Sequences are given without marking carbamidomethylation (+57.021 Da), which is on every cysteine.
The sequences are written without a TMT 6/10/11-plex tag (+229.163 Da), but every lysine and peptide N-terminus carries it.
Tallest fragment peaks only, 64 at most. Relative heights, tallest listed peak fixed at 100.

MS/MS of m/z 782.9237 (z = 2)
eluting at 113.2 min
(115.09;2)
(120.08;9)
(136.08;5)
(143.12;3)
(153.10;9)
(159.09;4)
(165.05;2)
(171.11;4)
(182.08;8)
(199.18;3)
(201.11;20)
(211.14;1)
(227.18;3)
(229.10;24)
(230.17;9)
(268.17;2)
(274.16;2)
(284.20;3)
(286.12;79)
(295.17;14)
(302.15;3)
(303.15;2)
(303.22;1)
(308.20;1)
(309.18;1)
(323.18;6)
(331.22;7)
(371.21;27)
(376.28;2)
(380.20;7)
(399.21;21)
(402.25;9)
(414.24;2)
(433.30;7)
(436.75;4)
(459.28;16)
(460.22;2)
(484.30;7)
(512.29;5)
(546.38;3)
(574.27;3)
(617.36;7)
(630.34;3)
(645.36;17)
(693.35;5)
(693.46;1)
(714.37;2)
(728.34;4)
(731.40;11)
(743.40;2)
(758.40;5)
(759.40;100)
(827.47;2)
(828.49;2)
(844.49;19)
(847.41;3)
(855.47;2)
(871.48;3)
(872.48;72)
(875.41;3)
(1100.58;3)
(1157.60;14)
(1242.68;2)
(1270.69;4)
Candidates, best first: no peptide assigned
Neutral mass: 1563.833 Da

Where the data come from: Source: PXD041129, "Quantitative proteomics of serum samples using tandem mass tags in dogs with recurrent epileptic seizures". This one is from Canis lupus. The sample: material: serum. Cleavage enzyme: trypsin. MS instrument: Q Exactive.